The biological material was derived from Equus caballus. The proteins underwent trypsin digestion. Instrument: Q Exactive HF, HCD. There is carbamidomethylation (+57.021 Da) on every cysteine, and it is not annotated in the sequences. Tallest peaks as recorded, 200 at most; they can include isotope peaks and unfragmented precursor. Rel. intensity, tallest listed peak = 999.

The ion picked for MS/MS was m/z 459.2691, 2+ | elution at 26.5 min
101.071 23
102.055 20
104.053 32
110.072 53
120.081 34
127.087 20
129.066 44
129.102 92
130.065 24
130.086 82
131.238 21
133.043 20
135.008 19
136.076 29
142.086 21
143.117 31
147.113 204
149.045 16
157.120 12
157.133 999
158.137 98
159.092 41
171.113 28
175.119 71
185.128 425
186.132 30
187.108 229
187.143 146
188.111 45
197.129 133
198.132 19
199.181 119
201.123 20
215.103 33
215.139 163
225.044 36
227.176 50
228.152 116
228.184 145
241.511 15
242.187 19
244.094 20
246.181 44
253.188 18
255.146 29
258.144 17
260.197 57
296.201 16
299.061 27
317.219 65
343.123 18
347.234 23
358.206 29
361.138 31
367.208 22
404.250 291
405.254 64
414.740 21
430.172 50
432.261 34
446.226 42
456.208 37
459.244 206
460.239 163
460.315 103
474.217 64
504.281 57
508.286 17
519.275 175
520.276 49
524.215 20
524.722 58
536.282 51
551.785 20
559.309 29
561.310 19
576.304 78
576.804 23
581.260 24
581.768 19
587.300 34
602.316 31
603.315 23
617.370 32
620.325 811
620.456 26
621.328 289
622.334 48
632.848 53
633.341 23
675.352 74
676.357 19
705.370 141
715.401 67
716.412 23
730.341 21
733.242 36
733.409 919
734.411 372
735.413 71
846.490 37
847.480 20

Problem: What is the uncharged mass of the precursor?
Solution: 916.524 Da, from (m/z − 1.00728) × 2.

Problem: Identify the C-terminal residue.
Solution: Lysine (K)

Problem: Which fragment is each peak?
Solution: y1 +K (147.113), y2 +L (260.197), y3 +G (317.219), y4 +S (404.250), y5 +D (519.275), y6 +T (620.325), y7 +I (733.409), y7^2 (367.208), y8 +L (846.490), b2 +AL (185.128), y1-18 (129.102), y1-17 (130.086), y2-18 (242.187), y6-18 (602.316), y7-18 (715.401), y7-18^2 (358.206), a2 (157.133), int(GL-28) (143.117), int(GL) (171.113), int(IT-28) (187.143), int(IT-18) (197.129), int(LI-28) (199.181), int(IT) (215.139), int(LI) (227.176), int(SGL) (258.144), int(TDSG) (361.138), a2 iso1 (158.137), b2 iso1 (186.132), int(IT-18) iso1 (198.132), y4 iso1 (405.254), y5 iso1 (520.276), y6-18 iso1 (603.315), y6 iso1 (621.328), y6 iso2 (622.334), y7 iso1 (734.411), y7 iso2 (735.413)

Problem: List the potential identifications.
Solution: ALITDSGLK
Certainty: very strong

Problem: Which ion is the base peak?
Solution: m/z 157.133 is labelled a2, which refers to the first 2 residues (AL), charge 1+, minus CO.

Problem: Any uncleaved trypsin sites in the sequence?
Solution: Zero missed sites.

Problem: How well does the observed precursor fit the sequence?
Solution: Error +0.8 ppm vs. calculated m/z 459.2687.